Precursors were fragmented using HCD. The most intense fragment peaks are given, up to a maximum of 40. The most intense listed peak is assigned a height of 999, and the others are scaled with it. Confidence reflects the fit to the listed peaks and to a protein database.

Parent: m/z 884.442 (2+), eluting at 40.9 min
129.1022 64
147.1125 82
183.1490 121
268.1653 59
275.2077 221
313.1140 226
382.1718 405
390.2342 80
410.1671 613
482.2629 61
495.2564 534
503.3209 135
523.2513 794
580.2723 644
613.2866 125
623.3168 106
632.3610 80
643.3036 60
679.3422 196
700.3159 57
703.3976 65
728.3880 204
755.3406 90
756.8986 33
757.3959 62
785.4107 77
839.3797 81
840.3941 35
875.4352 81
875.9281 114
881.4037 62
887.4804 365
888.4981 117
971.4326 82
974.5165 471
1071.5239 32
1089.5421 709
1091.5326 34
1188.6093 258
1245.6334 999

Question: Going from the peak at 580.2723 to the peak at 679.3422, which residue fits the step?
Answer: Observed 99.0699, residue mass 99.0684, matched to valine (V).

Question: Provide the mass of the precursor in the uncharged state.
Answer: By the relation M = (m/z − 1.00728) × 2, M is 1766.869 Da.

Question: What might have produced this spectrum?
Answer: (pyro)-QSGGPLGVDSPSAELDKK
Assignment confidence: 99%

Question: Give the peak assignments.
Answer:
129.1022	y1-H2O
147.1125	y1
268.1653	int(GPL)
275.2077	y2
313.1140	b4
382.1718	a5
390.2342	y3
410.1671	b5
482.2629	int(PLGVD)
495.2564	a6
503.3209	y4
523.2513	b6
580.2723	b7
613.2866	int(PSAELD)
623.3168	y12^2
632.3610	y5
679.3422	b8
703.3976	y6
728.3880	y14^2
756.8986	y15^2
785.4107	y16^2
875.4352	parent-H2O^2
875.9281	parent-NH3^2
881.4037	b10
887.4804	y8
974.5165	y9
1071.5239	y10-H2O
1089.5421	y10
1188.6093	y11
1245.6334	y12